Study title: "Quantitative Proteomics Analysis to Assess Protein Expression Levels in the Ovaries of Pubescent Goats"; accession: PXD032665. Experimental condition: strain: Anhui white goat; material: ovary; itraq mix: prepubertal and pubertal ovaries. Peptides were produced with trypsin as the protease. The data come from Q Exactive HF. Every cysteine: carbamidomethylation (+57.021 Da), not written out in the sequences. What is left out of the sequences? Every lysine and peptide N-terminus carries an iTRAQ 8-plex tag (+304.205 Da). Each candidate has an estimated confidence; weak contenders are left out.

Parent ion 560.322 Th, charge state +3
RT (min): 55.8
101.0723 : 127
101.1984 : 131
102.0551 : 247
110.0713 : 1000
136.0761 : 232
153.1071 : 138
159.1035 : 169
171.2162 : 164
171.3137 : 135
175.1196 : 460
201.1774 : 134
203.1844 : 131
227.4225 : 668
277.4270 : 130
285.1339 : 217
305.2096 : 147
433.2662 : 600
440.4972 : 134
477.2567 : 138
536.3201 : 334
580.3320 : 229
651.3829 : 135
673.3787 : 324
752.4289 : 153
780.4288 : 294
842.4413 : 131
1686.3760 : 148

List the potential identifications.
QFAEILHFTLR
Probability correct: 0.99

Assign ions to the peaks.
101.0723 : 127 [imm Q]
101.1984 : 131 [?]
102.0551 : 247 [imm E]
110.0713 : 1000 [imm H]
136.0761 : 232 [?]
153.1071 : 138 [?]
159.1035 : 169 [?]
171.2162 : 164 [?]
171.3137 : 135 [?]
175.1196 : 460 [y1]
201.1774 : 134 [?]
203.1844 : 131 [?]
227.4225 : 668 [?]
277.4270 : 130 [?]
285.1339 : 217 [int(HF)]
305.2096 : 147 [?]
433.2662 : 600 [b1]
440.4972 : 134 [?]
477.2567 : 138 [?]
536.3201 : 334 [y4]
580.3320 : 229 [b2]
651.3829 : 135 [b3]
673.3787 : 324 [y5]
752.4289 : 153 [a4]
780.4288 : 294 [b4]
842.4413 : 131 [?]
1686.3760 : 148 [?]

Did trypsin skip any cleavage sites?
No site was missed.

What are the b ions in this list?
b1, b2, b3 and b4.

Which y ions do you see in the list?
y1, y4 and y5.